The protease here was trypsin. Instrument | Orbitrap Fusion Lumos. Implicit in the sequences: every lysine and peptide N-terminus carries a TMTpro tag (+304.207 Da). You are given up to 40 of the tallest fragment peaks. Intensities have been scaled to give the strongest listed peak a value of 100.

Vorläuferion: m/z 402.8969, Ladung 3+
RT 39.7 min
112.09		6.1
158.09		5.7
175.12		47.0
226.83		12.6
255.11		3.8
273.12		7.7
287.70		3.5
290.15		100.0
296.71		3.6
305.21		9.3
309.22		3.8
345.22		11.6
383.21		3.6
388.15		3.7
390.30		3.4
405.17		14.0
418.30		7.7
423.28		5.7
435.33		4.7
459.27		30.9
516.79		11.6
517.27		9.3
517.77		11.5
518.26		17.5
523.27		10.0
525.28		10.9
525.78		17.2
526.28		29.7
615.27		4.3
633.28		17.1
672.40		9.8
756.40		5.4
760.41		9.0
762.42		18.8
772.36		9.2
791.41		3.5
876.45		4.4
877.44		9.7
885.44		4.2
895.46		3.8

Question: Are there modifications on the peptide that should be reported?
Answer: No modifications to list.

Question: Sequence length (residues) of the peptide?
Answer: 7 residues long.

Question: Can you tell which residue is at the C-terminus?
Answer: Arginine, written R.

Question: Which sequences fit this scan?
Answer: LRDIDDR (almost certain, 99%)

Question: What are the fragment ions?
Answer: y1 +R = 175.12 | y2 +D = 290.15 | y3 +D = 405.17 | y4 +I = 518.26 | y5 +D = 633.28 | b1 +L = 418.30 | b2^2 +R = 287.70 | b3^2 +D = 345.22 | b5^2 +ID = 459.27 | b6^2 +D = 516.79 | y1-NH3 = 158.09 | y2-NH3 = 273.12 | y3-NH3 = 388.15 | y5-H2O = 615.27 | y6-NH3 = 772.36 | b3-NH3 = 672.40 | a1 = 390.30 | R-NH3 immonium = 112.09 | whole tag = 305.21

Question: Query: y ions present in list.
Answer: y1, y2, y3, y4 and y5.

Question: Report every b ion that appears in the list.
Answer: b1, b2, b3, b5 and b6.

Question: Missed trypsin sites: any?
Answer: 1; cleavage was missed after R2.